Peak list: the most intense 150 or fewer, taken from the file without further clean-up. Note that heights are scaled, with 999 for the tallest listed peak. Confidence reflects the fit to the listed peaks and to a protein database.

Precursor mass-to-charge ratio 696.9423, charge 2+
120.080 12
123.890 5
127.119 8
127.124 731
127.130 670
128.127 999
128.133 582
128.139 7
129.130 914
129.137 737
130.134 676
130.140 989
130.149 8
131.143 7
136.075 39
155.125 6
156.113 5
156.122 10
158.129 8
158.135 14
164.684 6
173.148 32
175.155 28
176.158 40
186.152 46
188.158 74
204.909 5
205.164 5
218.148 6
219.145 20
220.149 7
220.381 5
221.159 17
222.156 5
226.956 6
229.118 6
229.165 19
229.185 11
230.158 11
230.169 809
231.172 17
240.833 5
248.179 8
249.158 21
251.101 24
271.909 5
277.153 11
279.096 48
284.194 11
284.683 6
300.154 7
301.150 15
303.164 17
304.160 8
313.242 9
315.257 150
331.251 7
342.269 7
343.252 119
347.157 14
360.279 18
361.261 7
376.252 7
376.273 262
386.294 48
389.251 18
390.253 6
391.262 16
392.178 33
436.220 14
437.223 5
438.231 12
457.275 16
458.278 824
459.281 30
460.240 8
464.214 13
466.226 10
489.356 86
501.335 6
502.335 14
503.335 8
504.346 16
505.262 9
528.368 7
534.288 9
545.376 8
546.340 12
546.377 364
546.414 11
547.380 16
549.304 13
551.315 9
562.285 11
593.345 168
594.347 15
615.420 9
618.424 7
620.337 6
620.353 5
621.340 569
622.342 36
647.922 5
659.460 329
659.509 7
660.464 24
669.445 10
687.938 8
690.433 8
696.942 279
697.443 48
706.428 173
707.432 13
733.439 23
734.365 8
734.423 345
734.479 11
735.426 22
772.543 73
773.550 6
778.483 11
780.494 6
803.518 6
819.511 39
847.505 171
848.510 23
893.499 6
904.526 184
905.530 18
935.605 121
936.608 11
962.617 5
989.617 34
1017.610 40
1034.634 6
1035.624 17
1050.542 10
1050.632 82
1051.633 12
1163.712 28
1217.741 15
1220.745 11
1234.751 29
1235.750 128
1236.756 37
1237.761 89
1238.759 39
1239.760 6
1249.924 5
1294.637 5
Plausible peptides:
  [TMT6plex]-LDYILGLK[TMT6plex] | 0.99
Chemical formula: C61[13C]8H115N11[15N]2O16; Monoisotopic mass: 1391.8794 Da; Order taken from the database: none
What each peak is:
- reporter ion, 127.119
- reporter ion, 127.124
- reporter ion, 127.130
- reporter ion, 128.127
- reporter ion, 128.133
- reporter ion, 128.139
- reporter ion, 129.130
- reporter ion, 129.137
- reporter ion, 130.134
- reporter ion, 130.140
- reporter ion, 130.149
- reporter ion, 131.143
- imm(Y), 136.075
- cleaved tag, 230.169
- cleaved tag+i, 231.172
- int YI-CO, 249.158
- int DY-CO, 251.101
- int YI, 277.153
- int DY, 279.096
- int ILG, 284.194
- a1, 315.257
- b1, 343.252
- y1, 376.273
- int DYI, 392.178
- b2, 458.278
- b2+i, 459.281
- y2, 489.356
- int DYIL, 505.262
- y3-H2O, 528.368
- y3, 546.377
- y3+i, 547.380
- a3, 593.345
- a3+i, 594.347
- b3, 621.340
- b3+i, 622.342
- y4, 659.460
- y4+i, 660.464
- precursor-H2O^2, 687.938
- precursor^2, 696.942
- precursor^2+i, 697.443
- a4, 706.428
- a4+i, 707.432
- b4, 734.423
- b4+i, 735.426
- y5, 772.543
- y5+i, 773.550
- a5, 819.511
- b5, 847.505
- b5+i, 848.510
- b6, 904.526
- b6+i, 905.530
- y6, 935.605
- y6+i, 936.608
- a7, 989.617
- b7, 1017.610
- y7, 1050.632
- y7+i, 1051.633

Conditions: Protease for the digest: trypsin. Fragmentation by HCD.